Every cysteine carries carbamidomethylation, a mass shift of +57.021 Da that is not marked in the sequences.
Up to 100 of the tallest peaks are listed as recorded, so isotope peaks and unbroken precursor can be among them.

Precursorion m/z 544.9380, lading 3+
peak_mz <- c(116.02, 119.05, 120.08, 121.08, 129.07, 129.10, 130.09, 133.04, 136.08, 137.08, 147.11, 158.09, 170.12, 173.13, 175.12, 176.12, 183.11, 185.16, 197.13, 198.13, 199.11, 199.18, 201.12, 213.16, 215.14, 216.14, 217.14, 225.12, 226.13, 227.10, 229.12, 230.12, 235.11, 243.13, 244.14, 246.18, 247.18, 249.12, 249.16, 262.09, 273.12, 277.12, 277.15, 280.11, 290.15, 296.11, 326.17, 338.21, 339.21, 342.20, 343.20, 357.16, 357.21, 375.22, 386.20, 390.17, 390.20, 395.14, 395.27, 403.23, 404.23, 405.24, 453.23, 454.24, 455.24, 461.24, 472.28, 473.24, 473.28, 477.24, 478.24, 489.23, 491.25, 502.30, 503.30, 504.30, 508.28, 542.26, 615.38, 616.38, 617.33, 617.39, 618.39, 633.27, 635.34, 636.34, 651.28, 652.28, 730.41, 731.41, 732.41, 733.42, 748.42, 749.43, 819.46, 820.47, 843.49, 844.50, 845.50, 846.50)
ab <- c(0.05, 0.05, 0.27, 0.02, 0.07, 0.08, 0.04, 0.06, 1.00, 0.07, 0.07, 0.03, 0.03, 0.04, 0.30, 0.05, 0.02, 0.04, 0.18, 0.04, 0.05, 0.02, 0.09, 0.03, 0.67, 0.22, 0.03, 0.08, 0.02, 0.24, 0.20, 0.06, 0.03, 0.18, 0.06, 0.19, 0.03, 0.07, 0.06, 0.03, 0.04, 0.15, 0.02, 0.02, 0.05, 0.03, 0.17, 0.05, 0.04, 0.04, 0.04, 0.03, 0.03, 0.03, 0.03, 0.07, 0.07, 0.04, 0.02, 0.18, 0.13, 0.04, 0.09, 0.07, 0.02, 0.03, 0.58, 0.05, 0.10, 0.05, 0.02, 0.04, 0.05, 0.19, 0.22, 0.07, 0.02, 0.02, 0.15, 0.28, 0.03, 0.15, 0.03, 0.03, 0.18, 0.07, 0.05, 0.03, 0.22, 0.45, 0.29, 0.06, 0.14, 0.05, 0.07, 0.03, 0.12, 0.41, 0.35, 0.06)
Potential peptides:
#1 FELTCYALYPEVK, 99%
Molecular formula: C77H113N15O22S
Precursor mass error: +1.0 ppm
Matched intensity: 58%
Bonds covered: 11 of 12
Observed mass: 1631.792 Da
Residues whose order the peaks leave open: F1-E2
Peak identities: 120.08: Imm-F, 121.08: Imm-F iso1, 129.10: y1-H2O+, 130.09: y1-NH3+, 133.04: Imm-C(cam), 136.08: Imm-Y, 137.08: Imm-Y iso1, 147.11: y1+, 197.13: int LT-H2O, 198.13: int LT-H2O iso1, 199.11: int PE-CO, 201.12: int EV-CO, 215.14: int LT, 216.14: int LT iso1, 217.14: int LT iso2, 225.12: int EL-H2O, 226.13: int EL-H2O iso1, 227.10: int PE, 229.12: int EV, 230.12: int EV iso1, 235.11: int YA, 243.13: int EL, 244.14: int EL iso1, 246.18: y2+, 247.18: y2+ iso1, 249.12: a2+, 249.16: int LY-CO, 262.09: int TC, 277.12: b2+, 277.15: int LY, 326.17: int PEV, 357.21: y3-H2O+, 375.22: y3+, 390.17: int YPE, 390.20: b3+, 395.14: int CYA, 472.28: y4+, 473.24: b4-H2O+, 473.28: y4+ iso1, 489.23: int YPEV, 491.25: b4+, 617.33: y5-H2O+, 633.27: b5-H2O+, 635.34: y5+, 636.34: y5+ iso1, 651.28: b5+, 652.28: b5+ iso1, 730.41: y6-H2O+, 748.42: y6+, 749.43: y6+ iso1, 819.46: y7+, 820.47: y7+ iso1

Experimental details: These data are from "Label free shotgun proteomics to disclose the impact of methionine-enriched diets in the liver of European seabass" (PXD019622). The sample was obtained from Dicentrarchus labrax. Sample details: material: liver; time: 85 days of feeding. Digestion: trypsin. Data acquired on Q Exactive.